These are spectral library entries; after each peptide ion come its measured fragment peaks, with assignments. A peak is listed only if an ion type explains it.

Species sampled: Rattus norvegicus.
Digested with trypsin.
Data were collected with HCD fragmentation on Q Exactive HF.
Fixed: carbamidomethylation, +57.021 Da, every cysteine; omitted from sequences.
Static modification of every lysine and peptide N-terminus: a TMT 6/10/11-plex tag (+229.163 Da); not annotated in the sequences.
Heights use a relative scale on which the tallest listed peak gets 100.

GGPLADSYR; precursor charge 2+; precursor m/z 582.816
112.087 15 R-17 immonium
136.076 29 Y immonium
158.092 23 y1-17
175.119 100 y1
230.170 78 intact tag
344.216 11 b2
425.215 72 y3
554.354 17 b4
573.803 25 precursor-18^2
574.295 12 precursor-17^2
625.388 14 b5
740.416 70 b6
827.442 12 b7
990.506 16 b8
ID confidence: confident, 99%

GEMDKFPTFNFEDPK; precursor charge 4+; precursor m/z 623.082
102.056 5 E immonium
120.081 70 F immonium
230.171 23 intact tag
234.125 5 int FN-28
237.168 28 y2^2
262.120 6 int FN
376.276 28 y1
460.220 4 int PTFN
473.330 100 y2
510.286 19 b5^2
583.819 46 b6^2
588.357 16 y3
662.302 9 b4
673.865 16 b8-18^2
682.870 23 b8^2
717.398 8 y4
756.402 10 b9^2
813.427 31 b10^2
ID confidence: confident, 99%

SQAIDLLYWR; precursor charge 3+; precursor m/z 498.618
136.076 16 Y immonium
158.093 5 y1-17
159.092 6 W immonium
175.119 27 y1
201.124 14 int ID-28
229.119 15 int ID
230.171 11 intact tag
317.203 6 b1
342.203 5 int IDL
344.172 14 y2-17
361.199 16 y2
445.262 47 b2
488.305 16 a3
507.236 6 y3-17
516.299 100 b3
524.263 60 y3
629.384 11 b4
637.347 40 y4
744.411 71 b5
750.432 20 y5
857.495 15 b6
865.459 40 y6
ID confidence: confident, 99%

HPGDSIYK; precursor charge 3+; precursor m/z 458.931
110.072 74 H immonium
136.076 25 Y immonium
230.171 85 intact tag
270.108 16 int PGD
318.669 28 b4^2
339.234 10 a1
353.180 11 b5-18^2
357.141 13 int PGDS
362.185 19 b5^2
367.229 67 b1
376.276 83 y1
539.341 100 y2
636.328 15 b4
652.420 10 y3
705.347 14 b5-18
723.362 15 b5
ID confidence: confident, 99%

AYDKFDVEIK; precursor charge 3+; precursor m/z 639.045
120.081 14 F immonium
230.171 87 intact tag
273.213 10 a1
301.209 12 b1
376.275 50 y1
464.276 7 b2
489.362 27 y2
579.299 35 b3
599.830 100 b6^2
618.403 13 y3
633.035 8 precursor-18^3
668.917 34 y7^2
713.892 19 b8^2
717.477 64 y4
770.426 9 b9^2
832.498 8 y5
979.580 9 y6
1198.671 7 b6
ID confidence: confident, 99%